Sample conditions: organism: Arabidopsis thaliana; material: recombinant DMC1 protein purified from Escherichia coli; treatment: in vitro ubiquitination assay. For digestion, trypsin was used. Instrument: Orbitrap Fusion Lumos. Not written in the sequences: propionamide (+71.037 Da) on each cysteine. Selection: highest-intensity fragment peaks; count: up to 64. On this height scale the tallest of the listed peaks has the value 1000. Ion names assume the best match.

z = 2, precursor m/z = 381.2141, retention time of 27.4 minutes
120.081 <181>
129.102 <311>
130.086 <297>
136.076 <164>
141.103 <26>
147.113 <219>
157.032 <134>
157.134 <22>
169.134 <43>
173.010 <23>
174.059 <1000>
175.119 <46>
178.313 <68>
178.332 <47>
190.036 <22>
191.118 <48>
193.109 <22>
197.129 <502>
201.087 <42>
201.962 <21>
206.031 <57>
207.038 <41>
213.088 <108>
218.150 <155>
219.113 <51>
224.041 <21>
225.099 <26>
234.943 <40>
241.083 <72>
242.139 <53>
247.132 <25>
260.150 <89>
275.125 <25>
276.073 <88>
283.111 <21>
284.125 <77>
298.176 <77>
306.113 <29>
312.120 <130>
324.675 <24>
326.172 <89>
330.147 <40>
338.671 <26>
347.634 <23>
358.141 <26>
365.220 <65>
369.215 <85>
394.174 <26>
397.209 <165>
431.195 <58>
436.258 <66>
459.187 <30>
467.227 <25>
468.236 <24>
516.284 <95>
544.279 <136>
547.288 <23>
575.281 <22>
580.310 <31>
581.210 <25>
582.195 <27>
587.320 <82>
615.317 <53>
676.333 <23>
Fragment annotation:
- 120.081: imm F
- 129.102: y(1)-H2O
- 130.086: y(1)-NH3
- 147.113: y(1)
- 169.134: a(2)
- 197.129: b(2)
- 218.150: y(2)
- 298.176: a(3)
- 326.172: b(3)
- 365.220: y(3)
- 369.215: a(4)
- 397.209: b(4)
- 436.258: y(4)
- 516.284: a(5)
- 544.279: b(5)
- 547.288: y(5)-H2O
- 587.320: a(6)
- 615.317: b(6)
Hits:
* VPEAFAK - 75%
* PVEAFAK - 20%
Two adjacent residues could be the other way round.